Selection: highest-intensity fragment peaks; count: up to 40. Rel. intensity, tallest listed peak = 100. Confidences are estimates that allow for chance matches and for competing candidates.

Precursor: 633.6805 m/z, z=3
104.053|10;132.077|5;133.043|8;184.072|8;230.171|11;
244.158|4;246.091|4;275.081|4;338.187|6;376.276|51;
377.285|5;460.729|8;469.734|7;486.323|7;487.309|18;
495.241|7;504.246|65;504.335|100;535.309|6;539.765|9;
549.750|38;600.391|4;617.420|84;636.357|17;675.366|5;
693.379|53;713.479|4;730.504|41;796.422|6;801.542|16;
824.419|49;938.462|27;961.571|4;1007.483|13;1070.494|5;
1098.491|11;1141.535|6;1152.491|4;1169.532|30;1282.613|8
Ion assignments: immonium M at 104.053; immonium C(cam) at 133.043; cleaved tag at 230.171; y2-NH3 2+ at 244.158; MN internal at 246.091; NC[Carbamidomethyl] internal at 275.081; y1 at 376.276; y2-H2O at 486.323; y2-NH3 at 487.309; y2 at 504.335; b3 at 535.309; y3-NH3 at 600.391; y3 at 617.420; b4 at 636.357; b5-H2O at 675.366; b5 at 693.379; y4-NH3 at 713.479; y4 at 730.504; a6 at 796.422; y5 at 801.542; b6 at 824.419; b7 at 938.462; y6 at 961.571; a8 at 1070.494; b8 at 1098.491; a9 at 1141.535; b9 at 1169.532; b10 at 1282.613
Sequences that fit:
- [TMT6plex]-FTGTGMNC[Carbamidomethyl]ALLQK[TMT6plex] (almost certain)
Formula: C77[13C]8H141N19[15N]2O23S2
Species: Chlamydomonas reinhardtii
Measured neutral mass: 1898.020 Da

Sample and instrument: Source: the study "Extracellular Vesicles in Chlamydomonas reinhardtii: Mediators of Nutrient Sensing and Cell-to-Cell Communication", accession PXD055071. The sample comes from Chlamydomonas reinhardtii. Sample conditions: material: extracellular vesicles from culture medium. Protease used: trypsin. Acquired on Orbitrap Fusion with HCD.